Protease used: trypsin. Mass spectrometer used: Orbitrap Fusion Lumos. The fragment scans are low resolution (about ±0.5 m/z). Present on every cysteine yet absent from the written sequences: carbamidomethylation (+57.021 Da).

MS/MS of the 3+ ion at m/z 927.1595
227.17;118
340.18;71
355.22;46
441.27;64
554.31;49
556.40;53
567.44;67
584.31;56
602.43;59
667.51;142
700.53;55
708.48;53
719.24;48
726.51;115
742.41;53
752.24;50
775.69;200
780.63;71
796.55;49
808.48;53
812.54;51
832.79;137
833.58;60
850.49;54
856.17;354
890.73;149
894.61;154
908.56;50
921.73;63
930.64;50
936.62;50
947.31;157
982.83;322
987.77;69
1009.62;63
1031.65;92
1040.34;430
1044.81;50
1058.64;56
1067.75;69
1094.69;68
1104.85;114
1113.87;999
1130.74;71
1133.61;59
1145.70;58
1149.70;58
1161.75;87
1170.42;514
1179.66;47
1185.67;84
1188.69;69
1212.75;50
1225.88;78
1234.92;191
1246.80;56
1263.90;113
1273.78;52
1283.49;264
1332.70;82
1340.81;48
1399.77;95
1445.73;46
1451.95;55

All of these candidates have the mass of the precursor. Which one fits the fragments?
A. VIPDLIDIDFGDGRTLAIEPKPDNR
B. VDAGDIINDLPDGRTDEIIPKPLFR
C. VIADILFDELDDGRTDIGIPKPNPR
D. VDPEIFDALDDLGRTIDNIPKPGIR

D - VDPEIFDALDDLGRTIDNIPKPGIR.

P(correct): 99%
Fragment matches:
441.27 b4
554.31 b5
667.51 y6
719.24 y13^2
775.69 y14^2
832.79 y15^2
856.17 y23^3
890.73 y16^2
894.61 y8
947.31 y17^2
982.83 y18^2
1009.62 y9
1040.34 y19^2
1113.87 y20^2
1170.42 y21^2
1234.92 y22^2
1246.80 b23^2
1283.49 y23^2
1340.81 y24^2